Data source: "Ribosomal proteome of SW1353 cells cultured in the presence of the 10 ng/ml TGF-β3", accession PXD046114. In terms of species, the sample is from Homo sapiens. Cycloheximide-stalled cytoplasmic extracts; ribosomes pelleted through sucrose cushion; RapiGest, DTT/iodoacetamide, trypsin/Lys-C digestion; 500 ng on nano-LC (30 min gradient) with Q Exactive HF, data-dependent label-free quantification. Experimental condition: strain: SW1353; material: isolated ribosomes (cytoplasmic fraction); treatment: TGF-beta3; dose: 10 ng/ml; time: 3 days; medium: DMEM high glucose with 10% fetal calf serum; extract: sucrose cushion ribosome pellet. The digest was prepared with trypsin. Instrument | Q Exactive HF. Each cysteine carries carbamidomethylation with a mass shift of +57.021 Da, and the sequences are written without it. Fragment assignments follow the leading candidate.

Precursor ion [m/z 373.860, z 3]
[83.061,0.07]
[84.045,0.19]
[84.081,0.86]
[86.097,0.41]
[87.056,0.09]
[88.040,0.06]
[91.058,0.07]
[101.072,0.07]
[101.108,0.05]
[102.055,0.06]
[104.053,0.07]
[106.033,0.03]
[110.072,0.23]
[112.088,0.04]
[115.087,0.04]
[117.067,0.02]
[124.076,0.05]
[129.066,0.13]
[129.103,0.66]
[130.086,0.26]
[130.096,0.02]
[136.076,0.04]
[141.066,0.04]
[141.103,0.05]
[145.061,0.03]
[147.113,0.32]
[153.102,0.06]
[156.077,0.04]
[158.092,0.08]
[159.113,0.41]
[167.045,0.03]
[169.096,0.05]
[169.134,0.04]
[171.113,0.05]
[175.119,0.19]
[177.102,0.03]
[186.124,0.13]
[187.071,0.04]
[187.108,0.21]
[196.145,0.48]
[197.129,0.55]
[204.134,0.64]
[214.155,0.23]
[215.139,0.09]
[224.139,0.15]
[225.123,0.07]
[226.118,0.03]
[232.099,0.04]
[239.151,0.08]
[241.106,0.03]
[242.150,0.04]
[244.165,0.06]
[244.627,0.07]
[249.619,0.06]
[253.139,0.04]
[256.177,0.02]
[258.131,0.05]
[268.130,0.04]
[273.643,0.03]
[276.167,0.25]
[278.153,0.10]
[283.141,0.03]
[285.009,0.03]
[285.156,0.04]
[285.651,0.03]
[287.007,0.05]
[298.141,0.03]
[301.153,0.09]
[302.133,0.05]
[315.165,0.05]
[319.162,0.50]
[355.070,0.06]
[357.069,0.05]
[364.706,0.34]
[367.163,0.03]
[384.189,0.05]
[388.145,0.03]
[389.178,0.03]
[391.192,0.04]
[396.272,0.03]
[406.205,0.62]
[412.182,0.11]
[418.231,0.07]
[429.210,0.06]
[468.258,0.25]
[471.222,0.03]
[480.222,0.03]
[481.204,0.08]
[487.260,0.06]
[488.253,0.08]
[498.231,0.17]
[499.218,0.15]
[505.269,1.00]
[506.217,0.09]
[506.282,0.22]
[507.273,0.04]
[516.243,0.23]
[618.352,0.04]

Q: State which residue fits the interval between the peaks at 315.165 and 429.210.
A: Measured gap 114.045 versus residue mass 114.043: a match to asparagine (N).

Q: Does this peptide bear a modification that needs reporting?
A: Nope.

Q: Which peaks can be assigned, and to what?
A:
* 84.045 = imm E-H2O
* 84.081 = imm K-NH3
* 87.056 = imm N
* 88.040 = imm D
* 101.108 = a1
* 102.055 = imm E
* 129.103 = y1-H2O
* 130.086 = y1-NH3
* 147.113 = y1
* 169.096 = b2-NH3
* 186.124 = b2
* 187.108 = y2-NH3
* 204.134 = y2
* 249.619 = b5-H2O²⁺
* 298.141 = b3-NH3
* 301.153 = y3-H2O
* 302.133 = y3-NH3
* 315.165 = b3
* 319.162 = y3
* 388.145 = int(GENS)
* 412.182 = b4-NH3
* 418.231 = y4
* 429.210 = b4
* 498.231 = b5-H2O
* 499.218 = b5-NH3
* 516.243 = b5

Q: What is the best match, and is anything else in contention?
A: {"KGENSVSVDGK": "99%"}